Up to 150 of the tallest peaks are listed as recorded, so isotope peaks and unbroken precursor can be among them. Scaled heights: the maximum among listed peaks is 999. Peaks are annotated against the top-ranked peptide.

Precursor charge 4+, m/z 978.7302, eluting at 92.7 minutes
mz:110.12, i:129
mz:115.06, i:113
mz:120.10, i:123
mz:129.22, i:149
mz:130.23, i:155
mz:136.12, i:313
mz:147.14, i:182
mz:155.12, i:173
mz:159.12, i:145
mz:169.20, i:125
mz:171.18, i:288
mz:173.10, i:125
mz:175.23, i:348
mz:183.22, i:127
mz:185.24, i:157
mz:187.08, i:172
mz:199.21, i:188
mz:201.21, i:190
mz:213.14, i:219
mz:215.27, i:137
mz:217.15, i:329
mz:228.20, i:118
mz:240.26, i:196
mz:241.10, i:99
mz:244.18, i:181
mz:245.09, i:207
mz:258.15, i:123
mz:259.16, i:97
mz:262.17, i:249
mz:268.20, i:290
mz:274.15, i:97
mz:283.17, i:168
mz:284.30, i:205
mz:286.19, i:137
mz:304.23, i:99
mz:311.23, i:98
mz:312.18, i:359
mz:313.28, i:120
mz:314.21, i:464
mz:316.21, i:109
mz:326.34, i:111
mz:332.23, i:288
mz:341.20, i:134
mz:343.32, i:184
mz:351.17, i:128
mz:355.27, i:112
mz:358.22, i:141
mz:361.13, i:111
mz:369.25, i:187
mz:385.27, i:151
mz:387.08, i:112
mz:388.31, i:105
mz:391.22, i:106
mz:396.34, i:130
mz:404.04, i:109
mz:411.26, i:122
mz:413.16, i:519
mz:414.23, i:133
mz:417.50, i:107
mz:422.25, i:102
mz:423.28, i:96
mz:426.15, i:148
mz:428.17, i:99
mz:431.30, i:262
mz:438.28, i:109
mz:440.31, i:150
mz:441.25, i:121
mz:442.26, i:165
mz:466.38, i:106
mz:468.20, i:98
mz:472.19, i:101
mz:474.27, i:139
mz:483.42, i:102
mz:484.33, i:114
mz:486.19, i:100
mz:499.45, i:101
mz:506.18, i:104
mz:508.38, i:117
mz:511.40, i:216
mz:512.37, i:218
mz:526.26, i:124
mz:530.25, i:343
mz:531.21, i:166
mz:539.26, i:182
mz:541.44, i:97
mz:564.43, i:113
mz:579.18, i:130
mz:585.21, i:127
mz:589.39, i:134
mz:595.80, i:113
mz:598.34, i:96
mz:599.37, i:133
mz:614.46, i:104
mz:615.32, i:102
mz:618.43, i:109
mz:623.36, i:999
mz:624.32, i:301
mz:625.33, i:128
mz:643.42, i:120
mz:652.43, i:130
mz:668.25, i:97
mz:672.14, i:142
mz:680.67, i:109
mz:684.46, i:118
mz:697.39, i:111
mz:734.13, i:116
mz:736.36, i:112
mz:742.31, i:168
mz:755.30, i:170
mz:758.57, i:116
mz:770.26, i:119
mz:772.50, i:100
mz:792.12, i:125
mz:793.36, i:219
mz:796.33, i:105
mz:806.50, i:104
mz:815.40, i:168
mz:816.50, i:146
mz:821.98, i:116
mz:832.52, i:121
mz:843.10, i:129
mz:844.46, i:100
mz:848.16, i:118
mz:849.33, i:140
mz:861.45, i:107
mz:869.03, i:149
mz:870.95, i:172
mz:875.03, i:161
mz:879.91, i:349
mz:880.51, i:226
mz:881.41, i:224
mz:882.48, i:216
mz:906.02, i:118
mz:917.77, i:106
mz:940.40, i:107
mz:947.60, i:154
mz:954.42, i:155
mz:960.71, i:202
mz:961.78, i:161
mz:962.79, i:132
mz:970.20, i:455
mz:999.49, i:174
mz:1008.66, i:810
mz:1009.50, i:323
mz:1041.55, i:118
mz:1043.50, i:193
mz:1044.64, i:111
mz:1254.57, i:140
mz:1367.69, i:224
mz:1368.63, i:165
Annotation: [(175.23, "y1+"), (312.18, "y2+"), (413.16, "y3+"), (526.26, "y4+"), (623.36, "y5+"), (736.36, "y6+"), (793.36, "y7+"), (880.51, "y8+"), (1043.50, "y9+"), (1008.66, "y20++"), (115.06, "b2+"), (244.18, "b3+"), (486.19, "b5+"), (1254.57, "b12+"), (1367.69, "b13+"), (110.12, "imm H"), (120.10, "imm F"), (136.12, "imm Y"), (414.23, "y3+ iso1"), (624.32, "y5+ iso1"), (1044.64, "y9+ iso1"), (1368.63, "b13+ iso1")]
Top candidate: GGEELETLC[Carbamidomethyl]HAGIPFSVVPGITAASGC[Carbamidomethyl]SAYSGIPLTHR - 0.90
Modifications: carbamidomethylation on C9 and carbamidomethylation on C27 | Molecular formula: C170H267N47O55S2 | Calculated mass: 3910.8982 Da | Bonds covered: 15 of 37 | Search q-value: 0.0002 | Measured neutral mass: 3910.892 Da | Stretches of unproven order: E4-L5, E6-G12, P14-V18, P19-A29

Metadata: Taxon: Salmonella phage SPN3US. Experimental condition: material: cells; medium: M9CA medium with glucose. The protease here was trypsin. Data were collected on Orbitrap Fusion Lumos. Fragment tolerance: 0.5 m/z.